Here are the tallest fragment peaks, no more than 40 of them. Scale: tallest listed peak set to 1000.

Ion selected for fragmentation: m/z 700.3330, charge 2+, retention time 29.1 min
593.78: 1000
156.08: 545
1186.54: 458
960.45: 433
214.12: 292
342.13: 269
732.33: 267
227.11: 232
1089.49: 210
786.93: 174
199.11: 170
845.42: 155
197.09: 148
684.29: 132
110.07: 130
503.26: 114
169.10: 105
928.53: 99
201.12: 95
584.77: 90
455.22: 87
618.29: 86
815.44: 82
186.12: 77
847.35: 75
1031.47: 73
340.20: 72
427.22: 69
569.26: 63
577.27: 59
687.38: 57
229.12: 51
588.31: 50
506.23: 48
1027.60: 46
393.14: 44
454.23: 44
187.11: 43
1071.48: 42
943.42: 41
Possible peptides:
* VNPEDINDYLAH, probability 99%
Elemental formula: C61H90N16O22; Share of listed intensity explained: 81%; Termini: one end was not made by the enzyme
Fragment ions:
593.78: 1000 <y10++>
156.08: 545 <y1>
1186.54: 458 <y10>
960.45: 433 <y8>
214.12: 292 <b2>
342.13: 269 <internal-PED>
732.33: 267 <y6>
227.11: 232 <y2>
1089.49: 210 <y9>
786.93: 174 <?>
199.11: 170 <?>
845.42: 155 <y7>
197.09: 148 <b2-NH3>
684.29: 132 <internal-PEDIND>
110.07: 130 <H immonium>
503.26: 114 <y4>
169.10: 105 <?>
928.53: 99 <?>
201.12: 95 <internal-DI-CO>
584.77: 90 <y10-H2O++>
455.22: 87 <?>
618.29: 86 <y5>
815.44: 82 <?>
186.12: 77 <a2>
847.35: 75 <?>
1031.47: 73 <?>
340.20: 72 <y3>
427.22: 69 <?>
569.26: 63 <internal-PEDIN>
577.27: 59 <?>
687.38: 57 <?>
229.12: 51 <internal-DI>
588.31: 50 <?>
506.23: 48 <internal-INDY>
1027.60: 46 <?>
393.14: 44 <internal-NDY>
454.23: 44 <?>
187.11: 43 <?>
1071.48: 42 <y9-H2O>
943.42: 41 <y8-NH3>

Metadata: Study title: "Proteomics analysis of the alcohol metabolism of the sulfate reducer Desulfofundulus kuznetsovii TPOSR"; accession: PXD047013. Sample: Desulfofundulus sp. TPOSR. Peptides were produced with trypsin as the protease. Mass spectrometer Orbitrap Exploris 480, fragmentation HCD.